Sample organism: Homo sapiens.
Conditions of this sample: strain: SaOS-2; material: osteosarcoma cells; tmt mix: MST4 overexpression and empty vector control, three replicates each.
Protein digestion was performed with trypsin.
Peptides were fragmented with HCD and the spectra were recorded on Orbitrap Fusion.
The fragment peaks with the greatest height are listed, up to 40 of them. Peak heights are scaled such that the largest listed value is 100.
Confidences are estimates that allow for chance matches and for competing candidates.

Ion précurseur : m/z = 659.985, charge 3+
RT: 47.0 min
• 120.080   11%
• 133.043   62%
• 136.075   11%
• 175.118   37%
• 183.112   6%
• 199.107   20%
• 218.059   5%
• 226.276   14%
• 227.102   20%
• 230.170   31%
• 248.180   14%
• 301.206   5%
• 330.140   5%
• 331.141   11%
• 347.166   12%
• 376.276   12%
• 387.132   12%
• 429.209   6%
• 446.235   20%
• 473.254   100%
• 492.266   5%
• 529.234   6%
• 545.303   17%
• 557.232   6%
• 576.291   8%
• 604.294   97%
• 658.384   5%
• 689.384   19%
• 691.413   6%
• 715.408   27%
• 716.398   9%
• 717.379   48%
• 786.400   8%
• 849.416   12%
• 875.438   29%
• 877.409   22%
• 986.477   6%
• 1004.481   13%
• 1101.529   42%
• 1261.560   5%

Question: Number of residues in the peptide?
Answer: The peptide is 16 residues long.

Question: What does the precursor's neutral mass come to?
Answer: First m/z − 1.00728, then × 3: 1976.933 Da.

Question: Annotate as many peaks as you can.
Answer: 175.118 (y1 +R); 347.166 (y3 +GD); 446.235 (y4 +V); 545.303 (y5 +V); 658.384 (y6 +L); 715.408 (y7 +G); 875.438 (y8 +C[Carbamidomethyl]); 1004.481 (y9 +E); 1101.529 (y10 +P); 1261.560 (y11 +C[Carbamidomethyl]); 301.206 (b1 +[TMT6plex]-A); 473.254 (b3 +GD); 604.294 (b4 +M); 717.379 (b5 +I); 877.409 (b6 +C[Carbamidomethyl]); 330.140 (y3-NH3); 429.209 (y4-NH3); 986.477 (y9-H2O); 689.384 (a5); 849.416 (a6); 199.107 (internal PE-CO); 218.059 (internal C[Carbamidomethyl]G); 227.102 (internal PE); 331.141 (internal C[Carbamidomethyl]GL); 387.132 (internal C[Carbamidomethyl]PE); 133.043 (imm. C(cam)); 230.170 (tag ion)

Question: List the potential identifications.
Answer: [TMT6plex]-AGDMIC[Carbamidomethyl]PEC[Carbamidomethyl]GLVVGDR
Reliability: very high

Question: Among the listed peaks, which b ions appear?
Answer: b1, b3, b4, b5 and b6.

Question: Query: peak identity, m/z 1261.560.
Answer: At m/z 1261.560 the ion is y11, which denotes the last 11 residues (CPECGLVVGDR), charge 1+.

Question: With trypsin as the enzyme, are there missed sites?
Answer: None.

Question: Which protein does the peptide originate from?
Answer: Transcription initiation factor IIB (GTF2B, Q00403), residues 29 to 44.